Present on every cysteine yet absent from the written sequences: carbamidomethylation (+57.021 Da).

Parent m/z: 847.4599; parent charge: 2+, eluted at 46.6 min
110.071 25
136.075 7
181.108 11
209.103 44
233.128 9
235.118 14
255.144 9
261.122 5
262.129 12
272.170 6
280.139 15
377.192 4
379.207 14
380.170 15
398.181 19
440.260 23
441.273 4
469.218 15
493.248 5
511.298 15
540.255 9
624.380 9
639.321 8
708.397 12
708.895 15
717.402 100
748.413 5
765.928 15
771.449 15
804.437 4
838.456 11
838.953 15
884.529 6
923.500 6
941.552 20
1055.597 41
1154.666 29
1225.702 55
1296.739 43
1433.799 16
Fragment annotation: 272.170 -> y_2 +PR, 440.260 -> y_4 +PA, 511.298 -> y_5 +A, 624.380 -> y_6 +L, 771.449 -> y_7 +F, 884.529 -> y_8 +L, 941.552 -> y_9 +G, 1055.597 -> y_10 +N, 1154.666 -> y_11 +V, 1225.702 -> y_12 +A, 1296.739 -> y_13 +A, 1433.799 -> y_14 +H, 717.402 -> y_14^2+, 765.928 -> y_15^2+ +P, 261.122 -> b_2 +YP, 398.181 -> b_3 +H, 469.218 -> b_4 +A, 540.255 -> b_5 +A, 639.321 -> b_6 +V, 255.144 -> y_2-NH3, 708.895 -> y_14-NH3^2+, 380.170 -> b_3-H2O, 233.128 -> a_2, 838.456 -> precursor-H2O^2+, 838.953 -> precursor-NH3^2+, 181.108 -> internal HA-CO, 209.103 -> internal HA, 235.118 -> internal PH, 280.139 -> internal HAA, 377.192 -> internal PHAA, 379.207 -> internal HAAV, 110.071 -> imm H, 136.075 -> imm Y
Shortlist:
#1 YPHAAVNGLFLAPAPR, confident
PTMs: none
Elemental formula: C80H120N22O19
Error: -2.8 ppm
Share of listed intensity explained: 93%
Bond coverage: 13 of 15
Organism: Homo sapiens
Residues whose order the peaks leave open: P13-A14, P15-R16

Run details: The analysed material came from Homo sapiens. Proteins were subjected to digestion with trypsin. Note that fragmentation was by HCD.